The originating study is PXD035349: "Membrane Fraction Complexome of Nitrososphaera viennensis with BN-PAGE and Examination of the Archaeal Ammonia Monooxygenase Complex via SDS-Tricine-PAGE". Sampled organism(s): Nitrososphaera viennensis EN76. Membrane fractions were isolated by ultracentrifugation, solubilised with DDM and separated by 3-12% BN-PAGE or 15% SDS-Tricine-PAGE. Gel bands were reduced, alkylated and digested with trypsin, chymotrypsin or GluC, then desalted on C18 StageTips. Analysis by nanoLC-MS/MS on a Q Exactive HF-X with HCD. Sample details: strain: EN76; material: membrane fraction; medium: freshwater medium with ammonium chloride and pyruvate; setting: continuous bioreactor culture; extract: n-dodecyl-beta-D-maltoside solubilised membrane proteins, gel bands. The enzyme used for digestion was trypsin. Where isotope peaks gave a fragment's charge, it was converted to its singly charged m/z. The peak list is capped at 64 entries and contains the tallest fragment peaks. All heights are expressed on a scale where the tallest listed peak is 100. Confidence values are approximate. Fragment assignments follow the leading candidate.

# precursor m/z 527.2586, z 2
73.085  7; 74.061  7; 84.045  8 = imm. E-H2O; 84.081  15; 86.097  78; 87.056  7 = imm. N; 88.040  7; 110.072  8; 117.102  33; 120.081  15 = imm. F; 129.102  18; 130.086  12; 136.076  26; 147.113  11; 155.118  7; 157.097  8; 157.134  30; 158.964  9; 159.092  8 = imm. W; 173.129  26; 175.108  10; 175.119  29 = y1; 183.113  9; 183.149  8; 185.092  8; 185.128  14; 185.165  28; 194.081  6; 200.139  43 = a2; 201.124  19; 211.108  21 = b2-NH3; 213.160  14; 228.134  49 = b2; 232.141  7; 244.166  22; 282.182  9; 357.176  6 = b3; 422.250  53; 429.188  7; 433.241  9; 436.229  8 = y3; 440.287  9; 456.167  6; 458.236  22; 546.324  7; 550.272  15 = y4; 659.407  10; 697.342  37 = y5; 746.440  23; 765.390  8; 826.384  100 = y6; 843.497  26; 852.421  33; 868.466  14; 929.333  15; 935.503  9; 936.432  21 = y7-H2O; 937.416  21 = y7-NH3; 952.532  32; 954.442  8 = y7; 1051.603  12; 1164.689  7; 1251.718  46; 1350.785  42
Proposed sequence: VQEFNAW(+3.99)R (strong, 90%)
Matched intensity: 32% | Protein match: Pentapeptide repeat protein (NVIE_002630, A0A060HCK2) | Location: 44-51 | Species: Nitrososphaera viennensis | Residues the ladder does not order: A6-W7